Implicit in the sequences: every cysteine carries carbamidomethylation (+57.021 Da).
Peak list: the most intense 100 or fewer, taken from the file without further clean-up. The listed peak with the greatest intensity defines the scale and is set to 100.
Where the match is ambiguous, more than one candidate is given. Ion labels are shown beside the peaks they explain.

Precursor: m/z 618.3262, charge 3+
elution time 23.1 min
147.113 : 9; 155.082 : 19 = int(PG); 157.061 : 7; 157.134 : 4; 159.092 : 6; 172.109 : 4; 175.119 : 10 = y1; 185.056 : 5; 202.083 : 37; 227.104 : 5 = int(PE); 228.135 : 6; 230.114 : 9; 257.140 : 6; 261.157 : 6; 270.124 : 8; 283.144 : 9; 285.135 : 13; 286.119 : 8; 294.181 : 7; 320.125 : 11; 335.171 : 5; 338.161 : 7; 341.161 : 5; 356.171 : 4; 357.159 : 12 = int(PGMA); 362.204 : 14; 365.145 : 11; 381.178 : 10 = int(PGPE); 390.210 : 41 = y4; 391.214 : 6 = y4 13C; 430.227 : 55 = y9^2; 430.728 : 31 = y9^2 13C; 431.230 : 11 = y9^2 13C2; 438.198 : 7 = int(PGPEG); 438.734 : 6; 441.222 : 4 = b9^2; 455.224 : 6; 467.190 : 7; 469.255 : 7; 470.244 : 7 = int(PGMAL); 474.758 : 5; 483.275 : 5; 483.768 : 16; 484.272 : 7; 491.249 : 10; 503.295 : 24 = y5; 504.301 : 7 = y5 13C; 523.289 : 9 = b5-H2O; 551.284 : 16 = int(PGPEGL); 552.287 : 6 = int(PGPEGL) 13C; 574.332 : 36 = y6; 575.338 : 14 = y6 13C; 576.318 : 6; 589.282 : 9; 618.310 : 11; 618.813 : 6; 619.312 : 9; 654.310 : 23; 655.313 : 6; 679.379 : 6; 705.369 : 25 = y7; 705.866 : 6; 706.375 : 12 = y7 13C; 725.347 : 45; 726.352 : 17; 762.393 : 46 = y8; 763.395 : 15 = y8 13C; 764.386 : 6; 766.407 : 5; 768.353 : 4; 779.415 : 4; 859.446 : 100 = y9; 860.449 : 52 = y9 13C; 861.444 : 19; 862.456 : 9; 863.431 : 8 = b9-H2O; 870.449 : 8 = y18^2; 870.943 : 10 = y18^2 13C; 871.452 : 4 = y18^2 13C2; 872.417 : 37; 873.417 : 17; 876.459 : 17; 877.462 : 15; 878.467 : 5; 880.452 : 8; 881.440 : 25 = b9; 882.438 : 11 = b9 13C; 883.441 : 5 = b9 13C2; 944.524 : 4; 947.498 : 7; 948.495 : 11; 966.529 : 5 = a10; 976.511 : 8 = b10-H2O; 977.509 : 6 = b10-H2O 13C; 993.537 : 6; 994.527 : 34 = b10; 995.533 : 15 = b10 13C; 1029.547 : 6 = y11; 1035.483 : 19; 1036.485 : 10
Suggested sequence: LN[Deamidated]SKPGPEGLPGMALGASR, probability 0.99
Formula: C79H133N23O26S
Precursor mass error: +3.0 ppm
Bonds covered: 10 of 18
Protein: Tumor necrosis factor alpha-induced protein 3 (TNFAIP3, P21580)
Protein positions: 421-439
Species: Homo sapiens
Measured neutral mass: 1851.957 Da

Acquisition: The sample comes from Homo sapiens. Digestion of the proteins employed trypsin. The fragmentation method was HCD.